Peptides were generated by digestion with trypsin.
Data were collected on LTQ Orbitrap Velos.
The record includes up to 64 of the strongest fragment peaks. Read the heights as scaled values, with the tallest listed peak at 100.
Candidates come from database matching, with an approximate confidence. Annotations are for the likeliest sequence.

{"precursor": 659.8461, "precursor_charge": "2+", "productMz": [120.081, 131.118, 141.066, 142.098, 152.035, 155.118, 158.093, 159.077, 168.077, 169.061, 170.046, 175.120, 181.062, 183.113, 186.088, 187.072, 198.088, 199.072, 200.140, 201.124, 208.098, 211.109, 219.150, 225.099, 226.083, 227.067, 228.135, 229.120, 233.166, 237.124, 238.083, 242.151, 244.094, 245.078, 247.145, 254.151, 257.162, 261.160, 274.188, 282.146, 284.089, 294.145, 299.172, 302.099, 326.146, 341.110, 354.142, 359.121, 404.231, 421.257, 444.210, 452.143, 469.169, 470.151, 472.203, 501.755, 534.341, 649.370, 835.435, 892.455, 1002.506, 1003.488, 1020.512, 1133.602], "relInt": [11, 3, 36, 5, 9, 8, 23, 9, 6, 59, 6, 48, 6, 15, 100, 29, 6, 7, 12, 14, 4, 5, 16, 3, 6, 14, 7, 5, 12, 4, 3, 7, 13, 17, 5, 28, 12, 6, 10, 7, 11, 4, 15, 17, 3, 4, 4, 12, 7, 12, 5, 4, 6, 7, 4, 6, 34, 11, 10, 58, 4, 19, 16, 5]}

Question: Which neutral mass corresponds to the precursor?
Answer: Using (m/z − 1.00728) × 2, the mass is 1317.678 Da.

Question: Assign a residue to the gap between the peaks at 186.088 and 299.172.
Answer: Delta = 113.084; match: leucine or isoleucine (L/I) (residue mass 113.084).

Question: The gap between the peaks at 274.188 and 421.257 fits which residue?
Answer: The gap is 147.069, which matches phenylalanine (F), residue mass 147.068.

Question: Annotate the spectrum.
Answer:
175.120 y1
274.188 y2
421.257 y3
534.341 y4
649.370 y5
835.435 y7
892.455 y8
1020.512 y9
1133.602 y10
186.088 b2
299.172 b3
257.162 y2-NH3
404.231 y3-NH3
1002.506 y9-H2O
1003.488 y9-NH3
501.755 y9-H2O(2+)
168.077 b2-H2O
169.061 b2-NH3
282.146 b3-NH3
158.093 a2
159.077 int(GE-CO)
187.072 int(GE)
200.140 int(NL-CO)
201.124 int(DL-CO)
219.150 int(FV-CO)
226.083 int(GGE-H2O)
227.067 int(ED-H2O)
228.135 int(NL)
229.120 int(DL)
233.166 int(LF-CO)
242.151 int(LQ)
244.094 int(GGE)
245.078 int(ED)
247.145 int(FV)
261.160 int(LF)
284.089 int(GED-H2O)
302.099 int(GED)
359.121 int(GGED)
120.081 imm(F)

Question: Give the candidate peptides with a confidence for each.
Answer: ANLQGGEDLFVR
ID confidence: confident

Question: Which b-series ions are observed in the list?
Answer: b2 and b3.